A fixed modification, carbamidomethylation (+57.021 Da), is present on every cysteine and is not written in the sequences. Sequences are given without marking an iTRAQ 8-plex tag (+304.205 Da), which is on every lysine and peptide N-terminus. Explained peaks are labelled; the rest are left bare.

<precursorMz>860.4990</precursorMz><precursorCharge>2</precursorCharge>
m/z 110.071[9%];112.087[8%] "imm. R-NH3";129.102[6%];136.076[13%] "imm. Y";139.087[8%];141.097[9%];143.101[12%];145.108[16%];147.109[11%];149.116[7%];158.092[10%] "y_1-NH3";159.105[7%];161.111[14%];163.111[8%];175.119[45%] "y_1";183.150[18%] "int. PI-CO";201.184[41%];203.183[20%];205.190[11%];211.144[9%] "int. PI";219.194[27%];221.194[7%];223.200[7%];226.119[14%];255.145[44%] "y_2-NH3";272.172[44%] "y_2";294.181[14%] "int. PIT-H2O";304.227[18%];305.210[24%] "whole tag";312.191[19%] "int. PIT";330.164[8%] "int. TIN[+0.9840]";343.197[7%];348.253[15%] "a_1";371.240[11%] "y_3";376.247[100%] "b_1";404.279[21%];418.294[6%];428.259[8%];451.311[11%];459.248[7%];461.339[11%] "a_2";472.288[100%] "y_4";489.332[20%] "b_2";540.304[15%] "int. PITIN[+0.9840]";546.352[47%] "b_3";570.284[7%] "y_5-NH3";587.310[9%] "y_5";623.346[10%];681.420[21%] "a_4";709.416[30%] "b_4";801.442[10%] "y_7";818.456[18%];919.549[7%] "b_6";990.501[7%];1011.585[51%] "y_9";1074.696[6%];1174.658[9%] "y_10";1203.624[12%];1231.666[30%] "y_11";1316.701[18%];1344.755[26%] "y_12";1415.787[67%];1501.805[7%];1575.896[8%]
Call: ALGYPITIN[+0.9840]TVPR (confidence 99%)
Formula: C72[13C]7H130N19[15N]O22
Theoretical neutral mass: 1718.9874 Da
Explained intensity: 62%
Bond coverage: 10 of 12
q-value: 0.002
Protein's organism: Phaeodactylum tricornutum
Neutral mass: 1718.983 Da

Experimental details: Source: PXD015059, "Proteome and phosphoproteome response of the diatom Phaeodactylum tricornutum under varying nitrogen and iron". The sample is from Phaeodactylum tricornutum. Sample details: material: cells. Cleaved with trypsin. Data acquired on LTQ Orbitrap Velos.